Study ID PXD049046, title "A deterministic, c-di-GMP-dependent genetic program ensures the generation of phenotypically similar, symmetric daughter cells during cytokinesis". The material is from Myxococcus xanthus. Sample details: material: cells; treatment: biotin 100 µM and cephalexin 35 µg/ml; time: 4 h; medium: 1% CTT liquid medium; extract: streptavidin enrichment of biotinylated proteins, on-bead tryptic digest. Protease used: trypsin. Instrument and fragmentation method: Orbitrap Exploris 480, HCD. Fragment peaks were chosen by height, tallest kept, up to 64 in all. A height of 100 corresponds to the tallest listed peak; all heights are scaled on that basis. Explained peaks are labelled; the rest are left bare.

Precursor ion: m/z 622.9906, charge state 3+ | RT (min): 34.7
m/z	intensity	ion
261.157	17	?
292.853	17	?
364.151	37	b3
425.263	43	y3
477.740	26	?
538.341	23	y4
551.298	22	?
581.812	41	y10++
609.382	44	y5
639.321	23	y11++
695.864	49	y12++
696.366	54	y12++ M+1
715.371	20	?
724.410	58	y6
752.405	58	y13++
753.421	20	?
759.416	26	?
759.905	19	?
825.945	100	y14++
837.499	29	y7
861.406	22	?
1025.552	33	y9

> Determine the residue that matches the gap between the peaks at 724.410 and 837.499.
Observed 113.089, residue mass 113.084, matched to leucine or isoleucine (L/I).

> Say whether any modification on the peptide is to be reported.
No modifications to list.

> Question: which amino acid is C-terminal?
The residue is arginine (R).

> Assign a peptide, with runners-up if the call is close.
SEFLLDHGMIDAIIHR
Estimated confidence: secure, 99%

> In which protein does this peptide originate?
Acetyl-coenzyme A carboxylase carboxyl transferase subunit beta (accD, Q1D8V2), residues 253 to 268.

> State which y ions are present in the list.
y3, y4, y5, y6, y7, y9, y10, y11, y12, y13 and y14.

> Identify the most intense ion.
The ion y14++ accounts for m/z 825.945: the last 14 residues (FLLDHGMIDAIIHR), charge 2+.